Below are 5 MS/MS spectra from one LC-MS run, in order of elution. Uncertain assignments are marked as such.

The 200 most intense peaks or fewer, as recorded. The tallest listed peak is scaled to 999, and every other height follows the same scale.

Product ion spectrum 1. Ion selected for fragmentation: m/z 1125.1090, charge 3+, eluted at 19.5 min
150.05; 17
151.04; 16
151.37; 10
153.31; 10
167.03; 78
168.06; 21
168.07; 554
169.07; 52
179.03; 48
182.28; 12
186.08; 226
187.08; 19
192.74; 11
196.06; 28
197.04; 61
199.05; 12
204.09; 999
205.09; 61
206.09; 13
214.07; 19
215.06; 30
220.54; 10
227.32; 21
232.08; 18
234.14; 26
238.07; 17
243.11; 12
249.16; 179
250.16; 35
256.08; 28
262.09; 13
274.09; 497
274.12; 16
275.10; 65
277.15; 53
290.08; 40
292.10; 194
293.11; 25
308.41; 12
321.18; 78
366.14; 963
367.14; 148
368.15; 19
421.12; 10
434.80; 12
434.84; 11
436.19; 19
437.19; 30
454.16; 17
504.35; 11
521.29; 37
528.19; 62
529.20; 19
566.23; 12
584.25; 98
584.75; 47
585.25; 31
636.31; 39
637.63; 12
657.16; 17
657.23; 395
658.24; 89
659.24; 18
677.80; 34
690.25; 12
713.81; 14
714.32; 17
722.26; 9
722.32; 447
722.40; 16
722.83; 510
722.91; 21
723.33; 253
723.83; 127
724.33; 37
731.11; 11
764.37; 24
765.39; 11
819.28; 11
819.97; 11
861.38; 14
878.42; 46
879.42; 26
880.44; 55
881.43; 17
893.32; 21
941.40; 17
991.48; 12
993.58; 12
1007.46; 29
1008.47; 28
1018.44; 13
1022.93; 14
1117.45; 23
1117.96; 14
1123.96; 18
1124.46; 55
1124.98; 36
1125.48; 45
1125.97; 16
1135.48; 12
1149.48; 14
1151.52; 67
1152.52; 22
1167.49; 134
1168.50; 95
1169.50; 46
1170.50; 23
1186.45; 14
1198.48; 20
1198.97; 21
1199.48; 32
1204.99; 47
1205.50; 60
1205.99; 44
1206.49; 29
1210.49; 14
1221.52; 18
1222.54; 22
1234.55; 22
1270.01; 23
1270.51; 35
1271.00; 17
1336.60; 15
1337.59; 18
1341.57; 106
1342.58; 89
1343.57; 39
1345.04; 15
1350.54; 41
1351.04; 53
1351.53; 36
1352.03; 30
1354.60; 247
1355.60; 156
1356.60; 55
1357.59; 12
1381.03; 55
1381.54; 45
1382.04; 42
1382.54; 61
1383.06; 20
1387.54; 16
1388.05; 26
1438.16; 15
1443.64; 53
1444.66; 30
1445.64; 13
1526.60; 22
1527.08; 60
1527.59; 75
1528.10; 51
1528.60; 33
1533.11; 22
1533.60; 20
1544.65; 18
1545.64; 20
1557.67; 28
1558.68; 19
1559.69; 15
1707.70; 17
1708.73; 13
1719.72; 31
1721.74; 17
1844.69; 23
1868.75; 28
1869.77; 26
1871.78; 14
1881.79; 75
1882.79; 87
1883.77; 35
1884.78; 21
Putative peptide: C(cam)INQSIC(cam)EK plus an N-glycan near 2222 Da; its composition is open
Probability correct: 90%
Observed mass: 3372.305 Da
Peaks accounted for: {"168.07": "oxonium HexNAc-2H2O", "169.07": "oxonium HexNAc-2H2O isotope", "186.08": "oxonium HexNAc-H2O", "187.08": "oxonium HexNAc-H2O isotope", "204.09": "oxonium HexNAc", "205.09": "oxonium HexNAc isotope", "206.09": "oxonium HexNAc 2nd isotope", "243.11": "int NQ", "262.09": "int C(cam)E-CO", "274.09": "oxonium NeuAc-H2O", "274.12": "b2", "275.10": "oxonium NeuAc-H2O isotope", "290.08": "int C(cam)E", "292.10": "oxonium NeuAc", "293.11": "oxonium NeuAc isotope", "366.14": "oxonium HexHexNAc", "367.14": "oxonium HexHexNAc isotope", "368.15": "oxonium HexHexNAc 2nd isotope", "436.19": "y3", "528.19": "oxonium Hex2HexNAc", "529.20": "oxonium Hex2HexNAc isotope", "636.31": "y5", "657.23": "oxonium HexHexNAcNeuAc", "658.24": "oxonium HexHexNAcNeuAc isotope", "659.24": "oxonium HexHexNAcNeuAc 2nd isotope", "677.80": "Y1++", "764.37": "y6", "861.38": "y7-NH3", "878.42": "y7", "879.42": "y7 isotope", "941.40": "Y4++", "991.48": "y8", "1151.52": "Y0", "1152.52": "Y0 isotope", "1354.60": "Y1", "1355.60": "Y1 isotope", "1356.60": "Y1 2nd isotope", "1357.59": "Y1 3rd isotope", "1557.67": "Y2", "1558.68": "Y2 isotope", "1559.69": "Y2 2nd isotope", "1719.72": "Y3", "1881.79": "Y4", "1882.79": "Y4 isotope"}

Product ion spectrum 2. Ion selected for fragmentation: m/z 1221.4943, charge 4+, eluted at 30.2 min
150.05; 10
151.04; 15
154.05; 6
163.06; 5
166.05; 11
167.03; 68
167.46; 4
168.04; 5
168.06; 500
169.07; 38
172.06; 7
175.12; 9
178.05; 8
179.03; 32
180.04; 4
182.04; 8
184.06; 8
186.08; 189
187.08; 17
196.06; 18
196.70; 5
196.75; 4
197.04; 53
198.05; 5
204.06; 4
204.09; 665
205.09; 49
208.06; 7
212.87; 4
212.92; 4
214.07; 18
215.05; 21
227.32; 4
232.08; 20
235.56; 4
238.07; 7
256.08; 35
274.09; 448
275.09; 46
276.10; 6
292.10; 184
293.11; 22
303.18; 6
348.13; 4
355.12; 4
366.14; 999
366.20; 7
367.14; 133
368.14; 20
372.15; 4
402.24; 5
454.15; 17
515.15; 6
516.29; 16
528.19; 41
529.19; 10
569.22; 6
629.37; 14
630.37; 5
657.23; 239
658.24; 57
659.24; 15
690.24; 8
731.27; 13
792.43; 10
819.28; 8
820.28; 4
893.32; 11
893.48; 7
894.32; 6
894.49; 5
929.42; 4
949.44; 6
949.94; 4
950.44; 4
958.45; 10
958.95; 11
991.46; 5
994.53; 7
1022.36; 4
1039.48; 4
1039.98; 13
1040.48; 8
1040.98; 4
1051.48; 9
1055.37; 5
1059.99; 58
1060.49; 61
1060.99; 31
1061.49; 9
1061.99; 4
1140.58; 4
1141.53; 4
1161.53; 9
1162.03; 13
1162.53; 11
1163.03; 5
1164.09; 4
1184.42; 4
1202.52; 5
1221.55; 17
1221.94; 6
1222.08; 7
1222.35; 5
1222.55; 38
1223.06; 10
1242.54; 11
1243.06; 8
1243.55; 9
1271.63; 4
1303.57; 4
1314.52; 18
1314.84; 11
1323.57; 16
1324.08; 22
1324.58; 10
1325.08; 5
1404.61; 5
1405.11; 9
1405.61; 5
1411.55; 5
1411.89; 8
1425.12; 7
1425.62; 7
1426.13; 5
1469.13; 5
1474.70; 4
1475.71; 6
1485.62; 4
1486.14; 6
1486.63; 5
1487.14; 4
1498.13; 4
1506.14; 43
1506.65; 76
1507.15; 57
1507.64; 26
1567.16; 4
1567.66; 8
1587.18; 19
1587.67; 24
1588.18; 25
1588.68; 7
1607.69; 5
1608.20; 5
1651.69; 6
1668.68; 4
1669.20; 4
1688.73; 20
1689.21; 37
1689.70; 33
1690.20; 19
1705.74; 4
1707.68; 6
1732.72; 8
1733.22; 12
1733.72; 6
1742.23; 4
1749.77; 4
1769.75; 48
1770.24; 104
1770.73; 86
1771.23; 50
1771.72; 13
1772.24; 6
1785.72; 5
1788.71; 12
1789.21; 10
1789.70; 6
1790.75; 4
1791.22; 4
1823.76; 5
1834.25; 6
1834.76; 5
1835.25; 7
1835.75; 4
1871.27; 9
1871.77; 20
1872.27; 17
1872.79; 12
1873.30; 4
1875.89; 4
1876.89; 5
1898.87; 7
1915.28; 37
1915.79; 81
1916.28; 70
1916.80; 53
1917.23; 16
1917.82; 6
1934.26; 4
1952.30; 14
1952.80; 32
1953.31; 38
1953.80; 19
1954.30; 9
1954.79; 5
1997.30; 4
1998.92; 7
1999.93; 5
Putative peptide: none found
Observed mass: 4881.948 Da

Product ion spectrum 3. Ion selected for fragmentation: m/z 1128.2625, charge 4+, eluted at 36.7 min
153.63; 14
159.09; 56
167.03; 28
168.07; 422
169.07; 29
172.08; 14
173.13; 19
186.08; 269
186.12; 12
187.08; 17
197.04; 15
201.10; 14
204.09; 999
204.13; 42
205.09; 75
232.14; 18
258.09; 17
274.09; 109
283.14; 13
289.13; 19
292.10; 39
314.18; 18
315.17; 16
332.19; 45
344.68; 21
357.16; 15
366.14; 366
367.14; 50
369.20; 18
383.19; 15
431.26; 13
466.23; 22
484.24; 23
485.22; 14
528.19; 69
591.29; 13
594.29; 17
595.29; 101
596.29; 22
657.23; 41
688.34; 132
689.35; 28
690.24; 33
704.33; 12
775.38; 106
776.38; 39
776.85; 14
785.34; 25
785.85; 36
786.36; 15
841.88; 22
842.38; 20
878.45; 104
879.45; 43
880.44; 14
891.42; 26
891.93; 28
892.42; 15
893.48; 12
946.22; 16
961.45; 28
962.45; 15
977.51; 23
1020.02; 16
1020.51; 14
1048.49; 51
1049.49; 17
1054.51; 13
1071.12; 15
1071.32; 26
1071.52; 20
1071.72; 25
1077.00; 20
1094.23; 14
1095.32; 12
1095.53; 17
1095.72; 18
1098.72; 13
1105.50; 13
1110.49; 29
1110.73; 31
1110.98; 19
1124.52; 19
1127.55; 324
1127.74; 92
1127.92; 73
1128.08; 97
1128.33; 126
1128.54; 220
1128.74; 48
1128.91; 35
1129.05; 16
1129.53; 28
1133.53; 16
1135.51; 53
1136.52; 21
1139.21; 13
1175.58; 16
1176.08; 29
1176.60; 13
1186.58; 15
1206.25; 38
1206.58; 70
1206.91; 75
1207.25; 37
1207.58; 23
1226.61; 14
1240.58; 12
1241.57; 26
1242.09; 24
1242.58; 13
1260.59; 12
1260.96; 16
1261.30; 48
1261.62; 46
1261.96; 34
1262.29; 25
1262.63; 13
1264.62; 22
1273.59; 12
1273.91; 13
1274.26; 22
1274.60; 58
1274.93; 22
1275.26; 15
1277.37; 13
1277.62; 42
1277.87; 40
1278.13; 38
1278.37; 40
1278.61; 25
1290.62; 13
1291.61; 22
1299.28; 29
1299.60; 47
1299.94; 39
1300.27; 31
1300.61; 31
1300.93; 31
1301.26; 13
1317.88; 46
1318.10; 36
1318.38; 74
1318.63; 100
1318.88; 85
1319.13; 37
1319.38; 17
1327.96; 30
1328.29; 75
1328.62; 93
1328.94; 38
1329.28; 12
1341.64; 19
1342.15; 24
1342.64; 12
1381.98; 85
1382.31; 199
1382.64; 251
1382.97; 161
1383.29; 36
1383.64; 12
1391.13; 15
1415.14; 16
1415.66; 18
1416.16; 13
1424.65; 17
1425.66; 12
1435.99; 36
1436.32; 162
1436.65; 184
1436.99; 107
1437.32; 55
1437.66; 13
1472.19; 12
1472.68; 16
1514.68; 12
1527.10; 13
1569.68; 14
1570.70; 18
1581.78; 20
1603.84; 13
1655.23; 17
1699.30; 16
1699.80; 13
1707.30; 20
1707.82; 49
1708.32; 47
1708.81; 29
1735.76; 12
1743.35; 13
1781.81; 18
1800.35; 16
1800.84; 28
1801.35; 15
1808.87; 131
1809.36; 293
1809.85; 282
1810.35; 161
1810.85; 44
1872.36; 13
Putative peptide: SLGNVNFTVSAEALESQELC(cam)GTEVPSVPEHGR plus an N-glycan near 1095 Da; its composition is open, taking the precursor as the M+1 isotope peak
Probability correct: 90%
Observed mass: 4509.021 Da
Peaks accounted for: {"168.07": "oxonium HexNAc-2H2O", "169.07": "oxonium HexNAc-2H2O isotope", "173.13": "a2", "186.08": "oxonium HexNAc-H2O", "187.08": "oxonium HexNAc-H2O isotope", "204.09": "oxonium HexNAc", "205.09": "oxonium HexNAc isotope", "232.14": "y2", "366.14": "oxonium HexHexNAc", "367.14": "oxonium HexHexNAc isotope", "369.20": "y3", "528.19": "oxonium Hex2HexNAc", "595.29": "y5", "596.29": "y5 isotope", "775.38": "y21+++", "878.45": "y8", "879.45": "y8 isotope", "977.51": "y9", "1206.25": "Y1+++", "1206.58": "Y1+++ isotope", "1206.91": "Y1+++ 2nd isotope", "1207.25": "Y1+++ 3rd isotope", "1241.57": "y23++", "1242.09": "y23++ isotope", "1242.58": "y23++ 2nd isotope", "1262.63": "a13", "1264.62": "y12", "1290.62": "b13", "1327.96": "Y3+++", "1328.29": "Y3+++ isotope", "1328.62": "Y3+++ 2nd isotope", "1341.64": "y25++", "1342.15": "y25++ isotope", "1342.64": "y25++ 2nd isotope", "1381.98": "Y4+++", "1382.31": "Y4+++ isotope", "1382.64": "Y4+++ 2nd isotope", "1382.97": "Y4+++ 3rd isotope", "1424.65": "y13", "1435.99": "Y5+++", "1436.32": "Y5+++ isotope", "1436.65": "Y5+++ 2nd isotope", "1436.99": "Y5+++ 3rd isotope", "1707.30": "Y0++", "1707.82": "Y0++ isotope", "1708.32": "Y0++ 2nd isotope", "1708.81": "Y0++ 3rd isotope", "1808.87": "Y1++", "1809.36": "Y1++ isotope", "1809.85": "Y1++ 2nd isotope", "1810.35": "Y1++ 3rd isotope"}

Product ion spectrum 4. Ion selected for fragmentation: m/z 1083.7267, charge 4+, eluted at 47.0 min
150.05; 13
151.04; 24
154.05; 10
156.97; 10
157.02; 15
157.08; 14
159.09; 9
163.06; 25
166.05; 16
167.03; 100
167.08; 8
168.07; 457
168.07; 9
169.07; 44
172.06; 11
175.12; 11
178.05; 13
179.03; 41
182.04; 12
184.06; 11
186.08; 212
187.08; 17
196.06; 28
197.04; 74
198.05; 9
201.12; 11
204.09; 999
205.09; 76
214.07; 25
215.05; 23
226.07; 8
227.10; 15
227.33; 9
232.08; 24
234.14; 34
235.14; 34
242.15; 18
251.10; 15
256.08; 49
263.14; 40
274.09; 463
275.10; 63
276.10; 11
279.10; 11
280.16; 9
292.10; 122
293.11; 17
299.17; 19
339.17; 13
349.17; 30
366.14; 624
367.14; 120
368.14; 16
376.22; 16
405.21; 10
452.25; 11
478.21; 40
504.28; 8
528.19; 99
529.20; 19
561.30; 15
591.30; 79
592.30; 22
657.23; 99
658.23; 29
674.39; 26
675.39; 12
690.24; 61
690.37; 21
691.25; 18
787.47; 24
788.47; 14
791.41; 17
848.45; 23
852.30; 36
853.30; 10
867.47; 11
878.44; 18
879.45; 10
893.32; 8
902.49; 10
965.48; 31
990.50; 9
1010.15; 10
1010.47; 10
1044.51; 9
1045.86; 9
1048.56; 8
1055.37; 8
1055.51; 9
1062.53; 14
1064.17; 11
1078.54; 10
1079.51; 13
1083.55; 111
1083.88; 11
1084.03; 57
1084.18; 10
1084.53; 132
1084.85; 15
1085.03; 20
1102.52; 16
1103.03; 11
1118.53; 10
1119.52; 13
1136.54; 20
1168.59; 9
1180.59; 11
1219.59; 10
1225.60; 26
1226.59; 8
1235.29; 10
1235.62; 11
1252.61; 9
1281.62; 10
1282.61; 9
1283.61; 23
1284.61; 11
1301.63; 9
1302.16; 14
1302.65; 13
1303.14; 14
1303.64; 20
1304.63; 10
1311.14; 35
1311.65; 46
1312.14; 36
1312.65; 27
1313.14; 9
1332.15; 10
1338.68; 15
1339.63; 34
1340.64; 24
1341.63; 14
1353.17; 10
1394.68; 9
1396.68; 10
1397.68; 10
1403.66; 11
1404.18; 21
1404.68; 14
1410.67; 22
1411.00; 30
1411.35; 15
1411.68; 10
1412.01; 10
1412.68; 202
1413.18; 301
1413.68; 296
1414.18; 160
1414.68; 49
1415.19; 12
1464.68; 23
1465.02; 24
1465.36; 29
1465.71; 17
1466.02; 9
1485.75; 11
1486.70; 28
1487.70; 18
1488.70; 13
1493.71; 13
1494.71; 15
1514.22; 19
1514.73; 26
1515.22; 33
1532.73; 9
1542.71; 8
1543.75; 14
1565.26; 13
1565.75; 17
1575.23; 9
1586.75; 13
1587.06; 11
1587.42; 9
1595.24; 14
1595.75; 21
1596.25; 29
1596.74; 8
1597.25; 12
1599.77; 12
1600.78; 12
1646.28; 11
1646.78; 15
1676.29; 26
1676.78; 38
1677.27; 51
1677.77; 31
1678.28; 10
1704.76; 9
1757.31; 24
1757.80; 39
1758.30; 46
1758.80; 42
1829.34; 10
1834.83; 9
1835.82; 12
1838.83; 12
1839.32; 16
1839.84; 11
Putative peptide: VYLQGLIDC(cam)YLFGN(HexNAc3Hex5NeuAc1)SSTVLEDSK
Probability correct: 90%
Modifications: carbamidomethylation on C9 and an N-glycan of composition HexNAc3Hex5NeuAc1 on N14 | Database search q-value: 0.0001 | Observed mass: 4330.878 Da
Peaks accounted for: {"168.07": "oxonium HexNAc-2H2O", "169.07": "oxonium HexNAc-2H2O isotope", "186.08": "oxonium HexNAc-H2O", "187.08": "oxonium HexNAc-H2O isotope", "201.12": "int TV", "204.09": "oxonium HexNAc", "205.09": "oxonium HexNAc isotope", "234.14": "y2", "235.14": "a2", "242.15": "int LQ", "263.14": "b2", "274.09": "oxonium NeuAc-H2O", "275.10": "oxonium NeuAc-H2O isotope", "276.10": "oxonium NeuAc-H2O 2nd isotope", "292.10": "oxonium NeuAc", "293.11": "oxonium NeuAc isotope", "299.17": "int LQG", "349.17": "y3", "366.14": "oxonium HexHexNAc", "367.14": "oxonium HexHexNAc isotope", "368.14": "oxonium HexHexNAc 2nd isotope", "376.22": "b3", "405.21": "int YLQ", "478.21": "y4", "528.19": "oxonium Hex2HexNAc", "529.20": "oxonium Hex2HexNAc isotope", "561.30": "b5", "591.30": "y5", "592.30": "y5 isotope", "657.23": "oxonium HexHexNAcNeuAc", "658.23": "oxonium HexHexNAcNeuAc isotope", "674.39": "b6", "675.39": "b6 isotope", "690.37": "y6", "787.47": "b7", "788.47": "b7 isotope", "791.41": "y7", "878.44": "y8", "879.45": "y8 isotope", "965.48": "y9", "1062.53": "b9", "1079.51": "y10", "1118.53": "y11-H2O", "1119.52": "y11-NH3", "1136.54": "y11", "1225.60": "b10", "1226.59": "b10 isotope", "1283.61": "y12", "1284.61": "y12 isotope", "1311.14": "Y0++", "1311.65": "Y0++ isotope", "1312.14": "Y0++ 2nd isotope", "1312.65": "Y0++ 3rd isotope", "1338.68": "b11", "1412.68": "Y1++", "1413.18": "Y1++ isotope", "1413.68": "Y1++ 2nd isotope", "1414.18": "Y1++ 3rd isotope", "1485.75": "b12", "1514.22": "Y2++", "1514.73": "Y2++ isotope", "1515.22": "Y2++ 2nd isotope", "1595.24": "Y3++", "1595.75": "Y3++ isotope", "1596.25": "Y3++ 2nd isotope", "1596.74": "Y3++ 3rd isotope", "1757.31": "Y5++", "1757.80": "Y5++ isotope", "1758.30": "Y5++ 2nd isotope", "1758.80": "Y5++ 3rd isotope"}

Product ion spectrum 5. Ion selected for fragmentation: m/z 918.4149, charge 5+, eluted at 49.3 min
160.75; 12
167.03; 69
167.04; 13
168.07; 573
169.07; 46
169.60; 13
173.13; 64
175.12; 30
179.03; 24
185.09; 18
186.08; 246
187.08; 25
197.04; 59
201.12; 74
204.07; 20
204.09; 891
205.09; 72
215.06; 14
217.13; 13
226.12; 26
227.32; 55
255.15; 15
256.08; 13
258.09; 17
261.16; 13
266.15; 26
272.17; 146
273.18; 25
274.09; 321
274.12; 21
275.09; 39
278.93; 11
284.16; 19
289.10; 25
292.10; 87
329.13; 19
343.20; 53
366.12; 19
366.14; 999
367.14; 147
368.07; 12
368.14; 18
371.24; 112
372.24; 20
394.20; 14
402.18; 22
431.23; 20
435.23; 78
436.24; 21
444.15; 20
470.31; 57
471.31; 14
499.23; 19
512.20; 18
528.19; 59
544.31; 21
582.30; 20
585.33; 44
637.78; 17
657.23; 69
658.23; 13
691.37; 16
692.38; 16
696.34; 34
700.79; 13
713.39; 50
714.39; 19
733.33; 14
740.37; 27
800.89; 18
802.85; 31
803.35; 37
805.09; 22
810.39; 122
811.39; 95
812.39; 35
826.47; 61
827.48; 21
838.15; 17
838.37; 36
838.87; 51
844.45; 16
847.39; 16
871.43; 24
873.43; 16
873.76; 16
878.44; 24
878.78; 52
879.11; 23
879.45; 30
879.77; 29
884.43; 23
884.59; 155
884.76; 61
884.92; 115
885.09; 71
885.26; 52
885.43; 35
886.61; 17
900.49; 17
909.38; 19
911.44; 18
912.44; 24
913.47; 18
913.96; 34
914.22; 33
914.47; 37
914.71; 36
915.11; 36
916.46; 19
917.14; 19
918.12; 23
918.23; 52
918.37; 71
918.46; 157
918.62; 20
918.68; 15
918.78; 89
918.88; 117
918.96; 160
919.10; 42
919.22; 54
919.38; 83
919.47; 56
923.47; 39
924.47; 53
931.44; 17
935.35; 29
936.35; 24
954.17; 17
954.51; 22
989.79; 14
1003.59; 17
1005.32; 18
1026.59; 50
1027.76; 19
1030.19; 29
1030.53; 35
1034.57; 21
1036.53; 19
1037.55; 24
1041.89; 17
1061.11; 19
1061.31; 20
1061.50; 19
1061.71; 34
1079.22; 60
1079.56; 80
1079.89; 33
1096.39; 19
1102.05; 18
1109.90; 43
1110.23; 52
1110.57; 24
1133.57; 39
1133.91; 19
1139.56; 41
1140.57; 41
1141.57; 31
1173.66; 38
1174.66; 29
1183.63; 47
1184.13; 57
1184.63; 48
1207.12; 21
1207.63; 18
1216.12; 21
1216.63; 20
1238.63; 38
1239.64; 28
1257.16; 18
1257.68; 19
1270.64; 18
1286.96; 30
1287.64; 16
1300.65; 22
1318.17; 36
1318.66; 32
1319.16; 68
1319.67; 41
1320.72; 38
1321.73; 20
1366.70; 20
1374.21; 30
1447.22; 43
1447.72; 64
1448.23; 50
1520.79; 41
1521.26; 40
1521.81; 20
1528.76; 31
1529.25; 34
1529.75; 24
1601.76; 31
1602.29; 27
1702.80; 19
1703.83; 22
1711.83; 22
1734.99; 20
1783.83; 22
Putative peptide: VSN(HexNAc5Hex6Fuc1NeuAc1)QTLSLFFTVLQDVPVR
Probability correct: 90%
Modifications: an N-glycan of composition HexNAc5Hex6Fuc1NeuAc1 on N3 | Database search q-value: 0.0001 | Observed mass: 4587.038 Da
Peaks accounted for: {"168.07": "oxonium HexNAc-2H2O", "169.07": "oxonium HexNAc-2H2O isotope", "173.13": "int LS-CO", "175.12": "y1", "186.08": "oxonium HexNAc-H2O", "187.08": "oxonium HexNAc-H2O isotope", "201.12": "int LS", "204.09": "oxonium HexNAc", "205.09": "oxonium HexNAc isotope", "261.16": "int LF", "274.09": "oxonium NeuAc-H2O", "275.09": "oxonium NeuAc-H2O isotope", "292.10": "oxonium NeuAc", "343.20": "int QTL", "366.14": "oxonium HexHexNAc", "367.14": "oxonium HexHexNAc isotope", "368.14": "oxonium HexHexNAc 2nd isotope", "371.24": "y3", "372.24": "y3 isotope", "470.31": "y4", "471.31": "y4 isotope", "528.19": "oxonium Hex2HexNAc", "585.33": "y5", "657.23": "oxonium HexHexNAcNeuAc", "658.23": "oxonium HexHexNAcNeuAc isotope", "713.39": "y6", "714.39": "y6 isotope", "826.47": "y7", "827.48": "y7 isotope", "1026.59": "y9", "1173.66": "y10", "1174.66": "y10 isotope", "1183.63": "Y1++", "1184.13": "Y1++ isotope", "1184.63": "Y1++ 2nd isotope", "1238.63": "b11", "1239.64": "b11 isotope", "1320.72": "y11", "1321.73": "y11 isotope", "1447.22": "Y4++", "1447.72": "Y4++ isotope", "1448.23": "Y4++ 2nd isotope", "1734.99": "y15"}

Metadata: Sample conditions: material: plasma. Cleaved with trypsin. Acquired with HCD fragmentation.